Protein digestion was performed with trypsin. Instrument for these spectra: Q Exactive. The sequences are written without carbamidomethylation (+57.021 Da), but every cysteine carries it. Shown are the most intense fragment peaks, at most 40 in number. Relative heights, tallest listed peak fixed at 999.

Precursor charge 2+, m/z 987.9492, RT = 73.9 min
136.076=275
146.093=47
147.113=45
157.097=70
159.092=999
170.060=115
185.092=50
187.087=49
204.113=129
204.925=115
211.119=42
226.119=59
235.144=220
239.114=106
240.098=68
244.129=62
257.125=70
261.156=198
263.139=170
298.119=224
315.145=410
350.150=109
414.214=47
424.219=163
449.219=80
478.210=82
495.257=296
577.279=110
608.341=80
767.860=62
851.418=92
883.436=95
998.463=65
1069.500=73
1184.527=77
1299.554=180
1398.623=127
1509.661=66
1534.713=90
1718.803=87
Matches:
#1 VYWQVDDADGSMIAYNK | 0.99
Mods: none | Precursor error: +0.5 ppm | Share of listed intensity explained: 73% | Cleavages seen: 13 of 16 | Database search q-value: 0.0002
Labelled peaks:
136.076=275 "imm(Y)"
146.093=47 "?"
147.113=45 "y1"
157.097=70 "?"
159.092=999 "imm(W)"
170.060=115 "?"
185.092=50 "?"
187.087=49 "?"
204.113=129 "?"
204.925=115 "?"
211.119=42 "?"
226.119=59 "?"
235.144=220 "a2"
239.114=106 "?"
240.098=68 "?"
244.129=62 "y2-NH3"
257.125=70 "?"
261.156=198 "y2"
263.139=170 "b2"
298.119=224 "?"
315.145=410 "int. WQ"
350.150=109 "int. YW"
414.214=47 "int. WQV"
424.219=163 "y3"
449.219=80 "b3"
478.210=82 "int. YWQ"
495.257=296 "y4"
577.279=110 "b4"
608.341=80 "y5"
767.860=62 "?"
851.418=92 "?"
883.436=95 "y8"
998.463=65 "y9"
1069.500=73 "y10"
1184.527=77 "y11"
1299.554=180 "y12"
1398.623=127 "y13"
1509.661=66 "y14-NH3"
1534.713=90 "?"
1718.803=87 "?"